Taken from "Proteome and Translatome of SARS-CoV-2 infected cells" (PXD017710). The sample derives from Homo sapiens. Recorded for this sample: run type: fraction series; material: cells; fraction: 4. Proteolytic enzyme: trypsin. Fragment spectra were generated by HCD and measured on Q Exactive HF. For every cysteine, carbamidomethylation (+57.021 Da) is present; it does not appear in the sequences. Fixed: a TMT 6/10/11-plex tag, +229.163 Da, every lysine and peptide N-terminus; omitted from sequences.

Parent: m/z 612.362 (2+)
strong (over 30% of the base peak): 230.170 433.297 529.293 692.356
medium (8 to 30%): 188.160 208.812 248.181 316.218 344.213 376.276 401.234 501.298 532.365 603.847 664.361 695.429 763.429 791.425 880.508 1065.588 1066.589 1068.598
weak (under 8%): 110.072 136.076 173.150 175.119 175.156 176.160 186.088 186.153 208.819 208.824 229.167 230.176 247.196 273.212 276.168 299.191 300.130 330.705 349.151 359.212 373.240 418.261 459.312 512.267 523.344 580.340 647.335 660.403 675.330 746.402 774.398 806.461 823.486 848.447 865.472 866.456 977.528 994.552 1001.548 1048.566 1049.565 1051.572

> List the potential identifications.
NGQYVGK
Reliability: 0.99

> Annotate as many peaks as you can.
y1 376.28 | y2 433.30 | y3 532.37 | y4 695.43 | y5 823.49 | y6 880.51 | b1 344.21 | b2 401.23 | b3 529.29 | b4 692.36 | b5 791.43 | b6 848.45 | y5-NH3 806.46 | b3-NH3 512.27 | b4-NH3 675.33 | b5-NH3 774.40 | a1 316.22 | a2 373.24 | a3 501.30 | a4 664.36 | a5 763.43 | p-NH3++ 603.85 | int(GQ) 186.09 | int(GQY) 349.15 | Y immonium 136.08 | tag ion 230.17

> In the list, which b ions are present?
b1, b2, b3, b4, b5 and b6.